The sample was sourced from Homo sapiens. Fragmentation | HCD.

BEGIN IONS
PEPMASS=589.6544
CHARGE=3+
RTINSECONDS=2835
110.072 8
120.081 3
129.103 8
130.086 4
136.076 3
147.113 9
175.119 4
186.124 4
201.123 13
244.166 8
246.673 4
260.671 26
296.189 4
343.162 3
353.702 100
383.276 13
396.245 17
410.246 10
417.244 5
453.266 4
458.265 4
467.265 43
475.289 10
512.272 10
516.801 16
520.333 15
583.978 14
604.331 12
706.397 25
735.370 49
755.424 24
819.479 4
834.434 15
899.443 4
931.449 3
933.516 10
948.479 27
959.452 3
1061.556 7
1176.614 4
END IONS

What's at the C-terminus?
Lysine, written K.

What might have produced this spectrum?
RLIHADINVMENTIK (99%)

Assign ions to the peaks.
110.072 -> imm. H | 129.103 -> y1-18 | 130.086 -> y1-17 | 147.113 -> y1 | 260.671 -> b4^2 | 296.189 -> b5^2 | 343.162 -> internal DIN | 353.702 -> b6^2 | 383.276 -> b3 | 410.246 -> b7^2 | 458.265 -> y4-17 | 467.265 -> b8^2 | 475.289 -> y4 | 516.801 -> b9^2 | 520.333 -> b4 | 583.978 -> precursor-17^3 | 604.331 -> y5 | 706.397 -> b6 | 735.370 -> y6 | 819.479 -> b7 | 834.434 -> y7 | 931.449 -> y8-17 | 933.516 -> b8 | 948.479 -> y8 | 1061.556 -> y9

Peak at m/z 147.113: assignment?
The signal at m/z 147.113 is annotated y1: the last residue (K), charge 1+.

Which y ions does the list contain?
y1, y4, y5, y6, y7, y8 and y9.